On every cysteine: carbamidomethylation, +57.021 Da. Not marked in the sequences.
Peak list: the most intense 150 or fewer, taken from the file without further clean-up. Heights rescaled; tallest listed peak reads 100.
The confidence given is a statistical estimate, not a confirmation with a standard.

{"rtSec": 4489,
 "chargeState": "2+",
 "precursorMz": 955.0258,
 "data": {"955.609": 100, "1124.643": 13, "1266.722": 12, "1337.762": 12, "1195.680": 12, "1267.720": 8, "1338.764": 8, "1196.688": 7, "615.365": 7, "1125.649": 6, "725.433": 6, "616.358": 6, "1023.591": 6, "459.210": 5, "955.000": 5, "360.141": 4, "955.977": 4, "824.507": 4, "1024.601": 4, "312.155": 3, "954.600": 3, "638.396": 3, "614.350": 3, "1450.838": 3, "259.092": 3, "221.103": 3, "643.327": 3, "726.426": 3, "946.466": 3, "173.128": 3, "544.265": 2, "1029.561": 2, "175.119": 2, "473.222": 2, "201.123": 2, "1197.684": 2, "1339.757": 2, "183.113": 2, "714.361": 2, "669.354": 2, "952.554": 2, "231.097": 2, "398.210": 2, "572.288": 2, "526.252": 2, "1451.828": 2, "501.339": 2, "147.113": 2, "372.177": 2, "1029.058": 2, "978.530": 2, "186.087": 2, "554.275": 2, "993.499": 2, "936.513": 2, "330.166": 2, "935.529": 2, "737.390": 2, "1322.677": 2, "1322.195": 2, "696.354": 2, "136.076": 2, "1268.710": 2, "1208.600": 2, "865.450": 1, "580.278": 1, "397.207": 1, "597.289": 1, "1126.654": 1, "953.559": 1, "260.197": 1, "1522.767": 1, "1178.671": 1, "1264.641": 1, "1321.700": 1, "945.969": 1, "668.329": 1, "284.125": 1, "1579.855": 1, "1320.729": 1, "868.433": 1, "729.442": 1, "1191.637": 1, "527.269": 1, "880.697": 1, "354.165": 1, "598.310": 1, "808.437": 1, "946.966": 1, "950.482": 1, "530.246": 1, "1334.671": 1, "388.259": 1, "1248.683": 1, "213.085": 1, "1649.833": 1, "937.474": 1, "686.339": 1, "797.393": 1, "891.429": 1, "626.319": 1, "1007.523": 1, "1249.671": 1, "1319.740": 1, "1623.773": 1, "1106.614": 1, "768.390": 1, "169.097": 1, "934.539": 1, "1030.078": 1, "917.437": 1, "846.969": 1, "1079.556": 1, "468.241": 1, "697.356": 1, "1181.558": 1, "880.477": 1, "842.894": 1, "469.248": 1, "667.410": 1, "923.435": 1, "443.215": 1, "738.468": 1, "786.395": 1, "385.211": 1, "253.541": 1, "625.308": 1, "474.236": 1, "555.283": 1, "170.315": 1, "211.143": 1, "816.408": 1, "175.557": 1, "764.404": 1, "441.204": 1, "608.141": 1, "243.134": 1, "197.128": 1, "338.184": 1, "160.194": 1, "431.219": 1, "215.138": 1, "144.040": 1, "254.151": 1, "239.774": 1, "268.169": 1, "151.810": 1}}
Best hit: VTEELAAATAQVSHLQLK
Confidence: secure, 99%
Calculated monoisotopic mass: 1908.0316 Da
Explained intensity: 44%
Cleavages seen: 16 of 17
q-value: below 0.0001
Protein match: FK506-binding protein 15 (FKBP15, Q5T1M5)
Organism: Homo sapiens
Residues the ladder does not order: V1-T2
Peaks accounted for: 147.113 is y1, 260.197 is y2, 388.259 is y3, 501.339 is y4, 638.396 is y5, 725.433 is y6, 824.507 is y7, 952.554 is y8, 1023.591 is y9, 1124.643 is y10, 1195.680 is y11, 1266.722 is y12, 1337.762 is y13, 1450.838 is y14, 1579.855 is y15, 201.123 is b2, 330.166 is b3, 459.210 is b4, 572.288 is b5, 643.327 is b6, 714.361 is b7, 1649.833 is b16, 934.539 is y8-H2O, 935.529 is y8-NH3, 1106.614 is y10-H2O, 1178.671 is y11-NH3, 1248.683 is y12-H2O, 1249.671 is y12-NH3, 1319.740 is y13-H2O, 1320.729 is y13-NH3, 183.113 is b2-H2O, 312.155 is b3-H2O, 441.204 is b4-H2O, 554.275 is b5-H2O, 625.308 is b6-H2O, 696.354 is b7-H2O, 868.433 is b9-H2O, 816.408 is b16-H2O^2, 173.128 is a2, 213.085 is int. TE-H2O, 215.138 is int. EL-CO, 231.097 is int. TE, 243.134 is int. EL, 259.092 is int. EE, 338.184 is int. SHL, 354.165 is int. EEL-H2O, 360.141 is int. TEE, 372.177 is int. EEL, 443.215 is int. EELA, 473.222 is int. TEEL, 555.283 is b5-H2O 13C, 697.356 is b7-H2O 13C, 953.559 is y8 13C, 1024.601 is y9 13C, 1125.649 is y10 13C, 1126.654 is y10 13C2, 1196.688 is y11 13C, 1197.684 is y11 13C2, 1267.720 is y12 13C, 1338.764 is y13 13C, 1339.757 is y13 13C2

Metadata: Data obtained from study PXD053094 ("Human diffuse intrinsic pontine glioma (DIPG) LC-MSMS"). The specimen is from Homo sapiens. Proteolysis: trypsin. These are HCD spectra acquired on Q Exactive HF.